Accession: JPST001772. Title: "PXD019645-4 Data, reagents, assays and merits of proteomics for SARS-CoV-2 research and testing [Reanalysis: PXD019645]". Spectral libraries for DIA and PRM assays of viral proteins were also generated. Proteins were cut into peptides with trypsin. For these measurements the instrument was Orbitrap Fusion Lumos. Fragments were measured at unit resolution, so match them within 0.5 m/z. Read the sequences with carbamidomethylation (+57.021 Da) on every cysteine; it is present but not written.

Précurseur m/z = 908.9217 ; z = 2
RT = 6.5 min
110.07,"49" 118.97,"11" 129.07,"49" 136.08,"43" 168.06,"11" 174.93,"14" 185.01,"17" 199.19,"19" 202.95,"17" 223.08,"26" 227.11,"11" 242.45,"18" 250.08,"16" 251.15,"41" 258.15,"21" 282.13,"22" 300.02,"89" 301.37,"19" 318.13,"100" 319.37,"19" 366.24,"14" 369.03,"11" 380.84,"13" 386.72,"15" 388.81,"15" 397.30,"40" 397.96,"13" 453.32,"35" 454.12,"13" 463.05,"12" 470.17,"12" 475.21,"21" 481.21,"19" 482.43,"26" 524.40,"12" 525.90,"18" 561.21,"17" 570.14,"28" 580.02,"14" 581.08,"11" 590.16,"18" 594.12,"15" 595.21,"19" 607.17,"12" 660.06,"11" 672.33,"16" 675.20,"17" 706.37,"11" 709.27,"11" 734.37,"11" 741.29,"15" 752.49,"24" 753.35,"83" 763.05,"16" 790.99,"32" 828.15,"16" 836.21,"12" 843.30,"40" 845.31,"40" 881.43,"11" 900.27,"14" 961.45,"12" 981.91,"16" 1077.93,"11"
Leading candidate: DSDYLKNDNPEEHLK
Posterior probability: 0.99
PTMs: none | Formula: C77H117N21O30 | Theoretical neutral mass: 1815.8275 Da | Intensity explained: 34% | Bonds covered: 6 of 14 | Precursor neutral mass: 1815.829 Da | Order not fixed by the main ion series: D1-S2, K6-N9, P10-E12, H13-K15
Fragment annotation: 397.30 = y3; 752.49 = y6; 202.95 = b2; 318.13 = b3; 481.21 = b4; 594.12 = b5; 129.07 = y1-H2O; 734.37 = y6-H2O; 185.01 = b2-H2O; 300.02 = b3-H2O; 463.05 = b4-H2O; 900.27 = parent-H2O++; 110.07 = immonium H; 136.08 = immonium Y